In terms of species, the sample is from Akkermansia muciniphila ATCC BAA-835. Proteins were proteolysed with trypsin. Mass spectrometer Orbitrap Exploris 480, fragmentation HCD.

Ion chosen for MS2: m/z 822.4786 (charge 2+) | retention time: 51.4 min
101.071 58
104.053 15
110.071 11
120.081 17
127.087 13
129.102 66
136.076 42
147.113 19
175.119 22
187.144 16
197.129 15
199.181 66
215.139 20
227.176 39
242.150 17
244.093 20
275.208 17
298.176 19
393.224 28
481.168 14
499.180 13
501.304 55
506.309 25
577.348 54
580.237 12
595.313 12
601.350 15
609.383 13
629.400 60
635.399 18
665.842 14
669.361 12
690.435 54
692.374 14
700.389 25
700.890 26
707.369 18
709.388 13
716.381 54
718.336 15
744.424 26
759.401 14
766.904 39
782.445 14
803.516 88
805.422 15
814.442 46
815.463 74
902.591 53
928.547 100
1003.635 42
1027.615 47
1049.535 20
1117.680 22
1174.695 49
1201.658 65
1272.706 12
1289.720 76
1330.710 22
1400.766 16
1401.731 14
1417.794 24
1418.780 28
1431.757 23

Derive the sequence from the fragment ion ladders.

Precursor: m/z 822.4786; charge: 2+; neutral mass: 1642.943 Da.

The y series is read from the C-terminus and starts from water plus a proton (19.018):
y1 175.119: +156.101 = R
y3 393.224: +218.105 = possibly A + F
y4 506.309: +113.085 = L/I
y5 577.348: +71.039 = A
y6 690.435: +113.087 = L/I
y7 803.516: +113.081 = L/I
y8 902.591: +99.075 = V
y9 1003.635: +101.044 = T
y10 1117.680: +114.045 = N
y11 1174.695: +57.015 = G
y12 1289.720: +115.025 = D
y13 1417.794: +128.074 = Q
Difference between MH+ and the last y ion: 226.16 = tentatively L/I + L/I

What the steps support is <gap 226.16>QDGNTVLLAL<gap 218.105>R; they leave the rest open. L is written for L/I.

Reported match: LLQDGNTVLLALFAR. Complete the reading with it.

226.16 = LL (calculated 226.168)
218.105 = FA (calculated 218.106)
Its calculated mass is 1642.941 Da, and the precursor gives 1642.943.

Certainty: 0.99
Explained peaks:
101.071 imm(Q)
120.081 imm(F)
175.119 y1
199.181 a2
227.176 b2
393.224 y3
506.309 y4
577.348 y5
690.435 y6
700.389 y13-H2O 2+
700.890 y13-NH3 2+
709.388 y13 2+
803.516 y7
902.591 y8
1003.635 y9
1117.680 y10
1174.695 y11
1272.706 y12-NH3
1289.720 y12
1400.766 y13-NH3
1417.794 y13